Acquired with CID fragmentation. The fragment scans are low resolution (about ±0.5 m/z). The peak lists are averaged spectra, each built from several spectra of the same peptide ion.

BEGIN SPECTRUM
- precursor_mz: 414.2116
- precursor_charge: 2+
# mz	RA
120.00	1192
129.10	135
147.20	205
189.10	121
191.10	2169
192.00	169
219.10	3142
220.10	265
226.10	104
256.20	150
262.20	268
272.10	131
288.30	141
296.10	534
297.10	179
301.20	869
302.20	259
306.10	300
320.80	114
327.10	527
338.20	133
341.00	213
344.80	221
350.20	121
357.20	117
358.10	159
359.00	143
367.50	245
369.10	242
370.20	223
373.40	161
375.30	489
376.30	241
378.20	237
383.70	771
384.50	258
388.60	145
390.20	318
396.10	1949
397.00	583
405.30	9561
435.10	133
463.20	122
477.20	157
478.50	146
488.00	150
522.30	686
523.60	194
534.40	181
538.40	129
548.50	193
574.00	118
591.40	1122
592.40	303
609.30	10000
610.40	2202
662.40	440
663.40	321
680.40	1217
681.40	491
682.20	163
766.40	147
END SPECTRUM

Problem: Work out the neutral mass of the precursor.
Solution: That works out to 826.409 Da: (m/z − 1.00728) × 2.

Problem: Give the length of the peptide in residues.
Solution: Residues: 7.

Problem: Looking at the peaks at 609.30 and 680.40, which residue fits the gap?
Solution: With a residue mass of 71.04, alanine (A) matches the gap of 71.10.

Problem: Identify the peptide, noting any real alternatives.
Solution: FASTHHK (prob. 0.90)

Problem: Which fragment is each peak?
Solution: y_1 147.20 | a_2 191.10 | b_2 219.10 | b_3 306.10 | precursor-H2O++ 405.30 | y_4 522.30 | y_5-H2O 591.40 | y_5-H2O M+1 592.40 | y_5 609.30 | y_5 M+1 610.40 | y_6-H2O 662.40 | y_6 680.40

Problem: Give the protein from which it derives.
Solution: Sulfide:quinone oxidoreductase, mitochondrial (hmt2, O94284), residues 24 to 30.